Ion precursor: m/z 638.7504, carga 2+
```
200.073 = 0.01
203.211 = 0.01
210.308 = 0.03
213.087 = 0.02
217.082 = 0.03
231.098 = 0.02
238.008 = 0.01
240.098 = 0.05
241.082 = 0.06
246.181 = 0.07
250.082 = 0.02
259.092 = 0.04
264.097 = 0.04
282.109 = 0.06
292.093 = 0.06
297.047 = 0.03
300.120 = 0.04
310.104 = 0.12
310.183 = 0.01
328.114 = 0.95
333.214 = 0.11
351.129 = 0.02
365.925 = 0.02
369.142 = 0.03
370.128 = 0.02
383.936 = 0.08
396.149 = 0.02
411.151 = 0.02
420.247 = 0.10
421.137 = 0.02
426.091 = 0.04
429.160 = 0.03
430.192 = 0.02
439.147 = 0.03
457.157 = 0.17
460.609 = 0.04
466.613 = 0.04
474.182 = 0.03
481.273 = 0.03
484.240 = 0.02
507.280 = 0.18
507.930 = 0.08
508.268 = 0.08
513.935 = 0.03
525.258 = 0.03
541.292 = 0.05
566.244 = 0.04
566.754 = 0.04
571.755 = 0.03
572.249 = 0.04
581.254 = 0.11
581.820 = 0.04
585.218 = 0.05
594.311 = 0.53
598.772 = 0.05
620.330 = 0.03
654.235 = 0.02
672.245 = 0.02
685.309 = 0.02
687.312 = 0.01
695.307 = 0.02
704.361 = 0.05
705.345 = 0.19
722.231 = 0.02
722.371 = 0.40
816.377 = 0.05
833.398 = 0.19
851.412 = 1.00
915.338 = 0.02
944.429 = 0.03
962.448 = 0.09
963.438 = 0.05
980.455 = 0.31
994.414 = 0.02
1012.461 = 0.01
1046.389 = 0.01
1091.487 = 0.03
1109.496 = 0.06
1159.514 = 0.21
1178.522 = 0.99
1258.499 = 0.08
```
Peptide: S(ph)EEEQSSSSVK
How sure: confident, 99%
Modifications: phosphorylation on S1
Chemical formula: C46H78N13O27P
Monoisotopic mass: 1275.4868 Da
Matched intensity: 61%
Protein match: Heterogeneous nuclear ribonucleoproteins C1/C2 (HNRNPC, P07910)
Protein positions: 233-243
Organism: Homo sapiens
Measured neutral mass: 1275.486 Da
Order taken from the database: V10-K11
Peak annotations: 851.41 [y8]; 328.11 [b3-H3PO4]; 594.31 [y6]; 722.37 [y7]; 980.46 [y9]; 833.40 [y8-H2O]; 705.35 [y7-NH3]; 507.28 [y5]; 457.16 [b4-H3PO4]; 333.21 [y3]; 420.25 [y4]; 962.45 [y9-H2O]; 246.18 [y2]; 241.08 [internal EE-H2O]; 1109.50 [y10]; 963.44 [y9-NH3]; 704.36 [y7-H2O]; 585.22 [b5-H3PO4]; 426.09 [b3]; 259.09 [internal EE]; 474.18 [internal EEQS]; 297.05 [b2]; 1091.49 [y10-H2O]; 672.25 [b6-H3PO4]; 231.10 [internal EE-CO]

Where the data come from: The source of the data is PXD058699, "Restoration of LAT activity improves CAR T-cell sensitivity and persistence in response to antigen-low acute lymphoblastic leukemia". The biological source of the sample is Homo sapiens. Proteins were proteolysed with trypsin. The instrument used was Q Exactive HF-X. Note that fragments of known charge are reported as if singly charged.